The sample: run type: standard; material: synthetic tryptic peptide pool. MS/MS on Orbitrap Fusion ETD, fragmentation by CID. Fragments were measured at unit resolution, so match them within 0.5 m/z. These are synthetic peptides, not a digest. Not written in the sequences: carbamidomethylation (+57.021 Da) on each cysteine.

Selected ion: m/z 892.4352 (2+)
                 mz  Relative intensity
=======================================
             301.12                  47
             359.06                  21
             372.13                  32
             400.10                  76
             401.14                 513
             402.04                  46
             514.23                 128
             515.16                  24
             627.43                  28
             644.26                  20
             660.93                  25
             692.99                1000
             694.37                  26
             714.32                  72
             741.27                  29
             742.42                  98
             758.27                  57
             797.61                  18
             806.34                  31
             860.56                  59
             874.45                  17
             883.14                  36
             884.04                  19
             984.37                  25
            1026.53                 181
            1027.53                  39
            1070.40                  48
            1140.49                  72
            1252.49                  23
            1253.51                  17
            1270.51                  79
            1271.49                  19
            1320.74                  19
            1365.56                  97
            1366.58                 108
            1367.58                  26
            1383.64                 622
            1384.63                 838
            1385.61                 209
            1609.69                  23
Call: GDQVPM(ox)NPSQSLLPER
Est. probability: 0.99
Formula: C74H122N22O27S
Precursor error: -0.7 ppm
Cleavages seen: 10 of 15
Order not shown by the fragments: G1-D2, P5-M6, P8-Q10, P14-E15
Matched peaks: 301.12 = b3, 372.13 = a4, 400.10 = b4, 401.14 = y3, 402.04 = y3 isotope, 514.23 = y4, 515.16 = y4 isotope, 627.43 = y5, 644.26 = b6, 692.99 = y12++, 714.32 = y6, 741.27 = b7-NH3, 742.42 = y13++, 758.27 = b7, 806.34 = y14++, 1026.53 = y9, 1027.53 = y9 isotope, 1070.40 = b10, 1252.49 = b12-H2O, 1365.56 = b13-H2O, 1366.58 = b13-NH3 or y12-H2O, 1383.64 = b13, 1384.63 = y12, 1385.61 = y12 isotope, 1609.69 = b15